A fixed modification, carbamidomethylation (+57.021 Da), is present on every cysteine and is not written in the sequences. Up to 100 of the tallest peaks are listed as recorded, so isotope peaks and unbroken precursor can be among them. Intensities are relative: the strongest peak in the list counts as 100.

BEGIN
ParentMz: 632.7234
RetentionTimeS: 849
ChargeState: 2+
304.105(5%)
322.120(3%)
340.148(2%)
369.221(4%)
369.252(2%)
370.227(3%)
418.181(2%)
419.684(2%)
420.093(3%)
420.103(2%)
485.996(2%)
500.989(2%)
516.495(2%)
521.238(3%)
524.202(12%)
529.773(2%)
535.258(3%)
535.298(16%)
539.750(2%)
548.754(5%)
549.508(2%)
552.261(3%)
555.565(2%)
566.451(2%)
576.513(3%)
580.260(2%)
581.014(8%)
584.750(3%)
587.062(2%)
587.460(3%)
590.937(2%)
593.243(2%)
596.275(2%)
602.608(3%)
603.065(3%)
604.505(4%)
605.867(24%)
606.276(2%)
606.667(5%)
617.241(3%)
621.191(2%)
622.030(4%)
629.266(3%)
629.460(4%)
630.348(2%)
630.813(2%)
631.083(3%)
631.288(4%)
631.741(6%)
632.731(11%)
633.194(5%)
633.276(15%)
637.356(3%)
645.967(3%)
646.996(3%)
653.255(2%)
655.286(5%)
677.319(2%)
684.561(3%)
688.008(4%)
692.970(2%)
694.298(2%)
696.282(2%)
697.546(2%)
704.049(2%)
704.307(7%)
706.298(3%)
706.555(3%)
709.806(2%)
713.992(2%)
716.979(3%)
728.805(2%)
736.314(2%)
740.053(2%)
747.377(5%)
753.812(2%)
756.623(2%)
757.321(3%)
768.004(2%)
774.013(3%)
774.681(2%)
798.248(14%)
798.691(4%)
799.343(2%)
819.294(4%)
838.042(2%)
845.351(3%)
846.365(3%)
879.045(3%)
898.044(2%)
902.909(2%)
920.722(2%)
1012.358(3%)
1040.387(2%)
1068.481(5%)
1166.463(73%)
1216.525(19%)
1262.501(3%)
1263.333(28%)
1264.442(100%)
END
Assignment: HDS[Phospho]PDPS[Phospho]PPR
Est. probability: 90%
Modified residues: phosphorylation on S3 and phosphorylation on S7
Calculated monoisotopic mass: 1263.4322 Da
Precursor mass error: -0.0 ppm
Bond coverage: 3 of 9
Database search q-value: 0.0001
From protein: BUD13 homolog (BUD13, Q9BRD0)
Neutral mass: 1263.432 Da
Fragment annotation: 1264.442 precursor, 535.298 y5-H3PO4, 798.248 b7-H3PO4, 747.377 y7-H3PO4, 369.221 y3, 420.093 b3, 1012.358 y8, 845.351 y7, 322.120 b3-H3PO4

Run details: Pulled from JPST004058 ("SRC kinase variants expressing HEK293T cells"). Origin (species): Homo sapiens. Lysate digested with EasyPep Mini kit; phosphopeptides enriched with High-Select TiO2 kit; LC-MS/MS. The sample: strain: HEK293T; material: cell lysate; extract: TiO2 phosphopeptide enrichment. enzyme=trypsin.